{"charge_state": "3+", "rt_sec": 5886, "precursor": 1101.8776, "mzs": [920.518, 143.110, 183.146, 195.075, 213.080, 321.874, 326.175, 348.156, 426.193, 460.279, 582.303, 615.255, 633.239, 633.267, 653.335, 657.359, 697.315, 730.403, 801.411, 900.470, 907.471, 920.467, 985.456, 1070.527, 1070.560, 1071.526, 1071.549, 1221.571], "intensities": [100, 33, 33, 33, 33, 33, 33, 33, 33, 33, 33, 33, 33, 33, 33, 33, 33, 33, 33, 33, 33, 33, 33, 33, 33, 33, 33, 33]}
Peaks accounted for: {"y4": 460.279, "y8": 920.467, "y11": 1221.571, "y15(2+)": 801.411, "b7": 582.303, "b8": 697.315, "b10": 907.471, "b11": 1070.527, "b11 iso1": 1071.526}
Possible sequences:
1. GPAGEGLDPLYPGESFDPLGLADDPDTFAELK - 60%
2. other - 40%
Measured neutral mass: 3302.611 Da

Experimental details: The sample material stems from Chlamydomonas reinhardtii. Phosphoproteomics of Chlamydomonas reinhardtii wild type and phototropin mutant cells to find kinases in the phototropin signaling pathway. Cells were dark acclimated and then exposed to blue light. Cleavage enzyme: trypsin. The mass spectrometer was TripleTOF 5600.